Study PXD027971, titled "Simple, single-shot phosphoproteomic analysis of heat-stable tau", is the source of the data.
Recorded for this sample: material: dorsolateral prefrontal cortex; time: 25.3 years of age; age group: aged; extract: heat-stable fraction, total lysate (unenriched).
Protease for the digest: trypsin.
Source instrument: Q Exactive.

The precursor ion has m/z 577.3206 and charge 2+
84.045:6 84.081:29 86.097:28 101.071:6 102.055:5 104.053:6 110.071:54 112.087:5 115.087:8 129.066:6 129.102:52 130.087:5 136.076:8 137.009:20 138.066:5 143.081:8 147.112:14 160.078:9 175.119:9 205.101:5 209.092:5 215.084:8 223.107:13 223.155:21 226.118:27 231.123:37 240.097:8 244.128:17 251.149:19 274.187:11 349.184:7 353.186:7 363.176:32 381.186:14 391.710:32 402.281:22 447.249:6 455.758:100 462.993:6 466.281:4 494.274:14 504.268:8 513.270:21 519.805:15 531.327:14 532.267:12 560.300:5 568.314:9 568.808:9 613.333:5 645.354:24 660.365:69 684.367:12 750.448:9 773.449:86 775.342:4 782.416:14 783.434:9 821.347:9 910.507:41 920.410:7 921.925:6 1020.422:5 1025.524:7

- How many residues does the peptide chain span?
  It has 9 residues.

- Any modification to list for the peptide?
  None to report.

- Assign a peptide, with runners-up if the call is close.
  DKHIEEVRK
Confidence in the match: 0.99

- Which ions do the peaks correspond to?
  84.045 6 imm E-H2O
84.081 29 imm K-NH3
86.097 28 imm L/I
101.071 6 none
102.055 5 imm E
104.053 6 none
110.071 54 imm H
112.087 5 imm R-NH3
115.087 8 none
129.066 6 none
129.102 52 y1-H2O
130.087 5 y1-NH3
136.076 8 none
137.009 20 none
138.066 5 none
143.081 8 none
147.112 14 y1
160.078 9 none
175.119 9 none
205.101 5 none
209.092 5 none
215.084 8 none
223.107 13 none
223.155 21 internal-HI-CO
226.118 27 b2-H2O
231.123 37 none
240.097 8 none
244.128 17 b2
251.149 19 internal-HI
274.187 11 none
349.184 7 none
353.186 7 none
363.176 32 b3-H2O
381.186 14 b3
391.710 32 none
402.281 22 y3
447.249 6 y7-NH3²⁺
455.758 100 y7²⁺
462.993 6 none
466.281 4 none
494.274 14 b4
504.268 8 b8²⁺
513.270 21 none
519.805 15 y8²⁺
531.327 14 y4
532.267 12 none
560.300 5 none
568.314 9 parent-H2O²⁺
568.808 9 parent-NH3²⁺
613.333 5 none
645.354 24 none
660.365 69 y5
684.367 12 none
750.448 9 none
773.449 86 y6
775.342 4 none
782.416 14 none
783.434 9 none
821.347 9 none
910.507 41 y7
920.410 7 none
921.925 6 none
1020.422 5 none
1025.524 7 none